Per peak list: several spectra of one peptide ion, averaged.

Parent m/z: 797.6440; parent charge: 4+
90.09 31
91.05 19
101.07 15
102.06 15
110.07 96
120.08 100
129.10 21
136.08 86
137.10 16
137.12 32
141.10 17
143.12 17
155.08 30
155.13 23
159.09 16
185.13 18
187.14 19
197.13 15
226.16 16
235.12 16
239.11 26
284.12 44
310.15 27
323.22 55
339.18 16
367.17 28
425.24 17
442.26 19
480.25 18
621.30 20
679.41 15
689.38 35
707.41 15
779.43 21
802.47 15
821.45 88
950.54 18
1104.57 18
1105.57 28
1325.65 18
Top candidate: THAPVDFDTAVASTITSHDAGYINKQLEK(+58.01)
Reliability: low, 60%
Interpreted peaks:
imm F 120.08
imm H 110.07
imm Y 136.08
b3 310.15
b2 239.11
b6 621.30
imm Q 101.07
imm E 102.06

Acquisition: Organism of origin: Escherichia coli. Which fragmentation method? HCD.